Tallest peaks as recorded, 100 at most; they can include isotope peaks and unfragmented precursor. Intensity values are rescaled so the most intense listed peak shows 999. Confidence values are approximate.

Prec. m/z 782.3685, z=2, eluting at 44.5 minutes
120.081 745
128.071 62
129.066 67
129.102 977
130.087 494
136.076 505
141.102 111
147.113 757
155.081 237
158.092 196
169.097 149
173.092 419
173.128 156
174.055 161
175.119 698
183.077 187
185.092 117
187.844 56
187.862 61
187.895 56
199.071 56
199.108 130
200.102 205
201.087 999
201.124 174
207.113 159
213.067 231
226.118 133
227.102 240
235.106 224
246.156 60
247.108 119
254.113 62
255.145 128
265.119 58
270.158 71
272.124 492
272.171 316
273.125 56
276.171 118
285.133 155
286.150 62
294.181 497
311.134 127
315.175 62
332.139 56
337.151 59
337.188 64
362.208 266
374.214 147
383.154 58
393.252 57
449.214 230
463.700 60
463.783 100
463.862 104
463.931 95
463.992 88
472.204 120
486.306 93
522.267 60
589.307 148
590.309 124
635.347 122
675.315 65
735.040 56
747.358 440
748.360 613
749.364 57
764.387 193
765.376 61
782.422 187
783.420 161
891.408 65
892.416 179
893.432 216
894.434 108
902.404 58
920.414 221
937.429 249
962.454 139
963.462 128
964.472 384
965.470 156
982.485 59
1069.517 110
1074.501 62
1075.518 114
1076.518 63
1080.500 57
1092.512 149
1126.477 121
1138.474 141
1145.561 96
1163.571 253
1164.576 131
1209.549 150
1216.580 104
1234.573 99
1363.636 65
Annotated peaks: -
Ranking: not identified

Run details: The specimen is from Homo sapiens. The sample: strain: HEK293T; material: cells; genotype: overexpression of SFB-tagged ASF1B; treatment: bait: SFB-ASF1B; extract: tandem affinity purification. Peptides were produced with trypsin as the protease. Fragment spectra were generated by HCD and measured on Q Exactive HF.